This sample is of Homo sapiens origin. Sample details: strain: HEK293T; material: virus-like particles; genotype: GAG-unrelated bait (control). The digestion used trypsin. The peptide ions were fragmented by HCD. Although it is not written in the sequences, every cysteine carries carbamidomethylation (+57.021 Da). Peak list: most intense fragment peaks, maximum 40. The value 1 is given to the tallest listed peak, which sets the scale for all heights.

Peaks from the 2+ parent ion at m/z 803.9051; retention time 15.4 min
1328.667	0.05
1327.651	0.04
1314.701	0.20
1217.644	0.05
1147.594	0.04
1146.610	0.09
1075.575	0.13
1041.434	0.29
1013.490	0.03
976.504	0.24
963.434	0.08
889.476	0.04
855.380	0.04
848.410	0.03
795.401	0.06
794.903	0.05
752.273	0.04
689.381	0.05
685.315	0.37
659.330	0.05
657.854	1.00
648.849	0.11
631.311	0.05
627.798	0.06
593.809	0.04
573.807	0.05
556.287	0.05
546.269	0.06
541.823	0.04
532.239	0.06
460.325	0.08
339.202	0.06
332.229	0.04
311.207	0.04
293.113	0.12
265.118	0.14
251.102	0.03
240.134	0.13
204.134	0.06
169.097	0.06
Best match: YEPAAVSEQGDKKGK
Match probability: 99%
Modified residues: none | Formula: C69H111N19O25 | Calculated mass: 1605.7999 Da | Precursor mass error: -2.6 ppm | Explained intensity: 66% | Backbone bonds with an ion: 9 of 14 | Species: Homo sapiens | Precursor neutral mass: 1605.796 Da
Annotated peaks:
1328.667	0.05 unknown
1327.651	0.04 unknown
1314.701	0.20 y13
1217.644	0.05 y12
1147.594	0.04 unknown
1146.610	0.09 y11
1075.575	0.13 y10
1041.434	0.29 unknown
1013.490	0.03 unknown
976.504	0.24 y9
963.434	0.08 unknown
889.476	0.04 y8
855.380	0.04 unknown
848.410	0.03 unknown
795.401	0.06 precursor-NH3++
794.903	0.05 precursor-H2O++
752.273	0.04 unknown
689.381	0.05 unknown
685.315	0.37 unknown
659.330	0.05 unknown
657.854	1.00 y13++
648.849	0.11 y13-H2O++
631.311	0.05 b6
627.798	0.06 unknown
593.809	0.04 unknown
573.807	0.05 y11++
556.287	0.05 unknown
546.269	0.06 unknown
541.823	0.04 unknown
532.239	0.06 b5
460.325	0.08 y4
339.202	0.06 int PAAV
332.229	0.04 y3
311.207	0.04 unknown
293.113	0.12 b2
265.118	0.14 a2
251.102	0.03 unknown
240.134	0.13 int PAA
204.134	0.06 y2
169.097	0.06 int PA